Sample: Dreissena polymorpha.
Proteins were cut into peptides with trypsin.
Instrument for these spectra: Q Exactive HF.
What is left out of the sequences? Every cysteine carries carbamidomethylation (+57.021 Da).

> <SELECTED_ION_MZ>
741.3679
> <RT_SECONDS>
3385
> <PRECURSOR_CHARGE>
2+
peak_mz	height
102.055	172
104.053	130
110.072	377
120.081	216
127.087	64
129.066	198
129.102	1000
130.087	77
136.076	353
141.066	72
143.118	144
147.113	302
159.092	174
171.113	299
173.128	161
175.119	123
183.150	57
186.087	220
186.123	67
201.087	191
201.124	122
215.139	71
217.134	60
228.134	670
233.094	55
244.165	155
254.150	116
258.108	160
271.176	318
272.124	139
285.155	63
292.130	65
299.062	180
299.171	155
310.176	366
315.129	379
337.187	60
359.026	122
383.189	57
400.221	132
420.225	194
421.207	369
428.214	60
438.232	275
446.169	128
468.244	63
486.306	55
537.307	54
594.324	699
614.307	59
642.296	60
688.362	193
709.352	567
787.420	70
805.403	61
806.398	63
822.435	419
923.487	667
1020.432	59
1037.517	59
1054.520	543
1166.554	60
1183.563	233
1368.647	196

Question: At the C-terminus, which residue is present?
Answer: It is lysine (K).

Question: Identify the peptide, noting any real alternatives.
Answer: IGGAEMTIDGVQYK (confident)

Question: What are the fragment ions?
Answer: 102.055 (imm. E), 104.053 (imm. M), 129.066 (internal GA), 129.102 (y(1)-H2O), 130.087 (y(1)-NH3), 136.076 (imm. Y), 143.118 (a(2)), 147.113 (y(1)), 171.113 (b(2)), 186.087 (internal GGA), 201.087 (internal AE), 215.139 (internal TI), 228.134 (b(3)), 233.094 (internal MT), 258.108 (internal GAE), 271.176 (a(4)), 272.124 (internal DGV), 285.155 (internal GVQ), 292.130 (internal QY), 299.171 (b(4)), 310.176 (y(2)), 315.129 (internal GGAE), 400.221 (a(5)), 420.225 (y(3)-H2O), 421.207 (y(3)-NH3), 428.214 (b(5)), 438.232 (y(3)), 537.307 (y(4)), 594.324 (y(5)), 642.296 (b(7)-H2O), 709.352 (y(6)), 805.403 (y(7)-NH3), 822.435 (y(7)), 923.487 (y(8)), 1054.520 (y(9)), 1183.563 (y(10)), 1368.647 (y(13))